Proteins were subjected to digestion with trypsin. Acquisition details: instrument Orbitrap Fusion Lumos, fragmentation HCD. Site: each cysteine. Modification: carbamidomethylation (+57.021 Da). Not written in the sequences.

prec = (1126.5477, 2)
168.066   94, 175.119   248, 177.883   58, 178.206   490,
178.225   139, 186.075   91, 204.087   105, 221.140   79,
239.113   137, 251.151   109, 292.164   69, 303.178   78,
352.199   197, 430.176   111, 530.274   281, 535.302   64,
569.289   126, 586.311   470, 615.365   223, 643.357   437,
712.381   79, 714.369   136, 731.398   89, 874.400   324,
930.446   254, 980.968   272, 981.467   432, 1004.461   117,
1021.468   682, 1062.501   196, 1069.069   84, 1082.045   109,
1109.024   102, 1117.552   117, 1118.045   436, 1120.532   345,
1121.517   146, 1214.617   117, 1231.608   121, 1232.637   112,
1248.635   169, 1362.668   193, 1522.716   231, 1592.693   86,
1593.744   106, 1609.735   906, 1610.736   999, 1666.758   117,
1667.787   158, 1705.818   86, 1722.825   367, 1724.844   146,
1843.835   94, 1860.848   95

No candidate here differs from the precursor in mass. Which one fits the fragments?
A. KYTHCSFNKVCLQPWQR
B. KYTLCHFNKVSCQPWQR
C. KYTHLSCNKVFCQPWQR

Pick C, KYTHLSCNKVFCQPWQR.

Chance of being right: 0.99
Assignments: y1 at 175.12 | int. TH at 239.11 | int. HL at 251.15 | b2 at 292.16 | y2 at 303.18 | int. THL at 352.20 | b4 at 530.27 | y4-NH3 at 569.29 | y4 at 586.31 | a5 at 615.37 | b5 at 643.36 | b6-H2O at 712.38 | y5 at 714.37 | y6 at 874.40 | y14^2 at 930.45 | y15^2 at 980.97 | y15^2 M+1 at 981.47 | b8 at 1004.46 | y7 at 1021.47 | y16^2 at 1062.50 | precursor-H2O^2 at 1117.55 | precursor-NH3^2 at 1118.05 | y8 at 1120.53 | y9 at 1248.64 | y10 at 1362.67 | y11 at 1522.72 | y12-NH3 at 1592.69 | y12 at 1609.74 | y12 M+1 at 1610.74 | y13 at 1722.83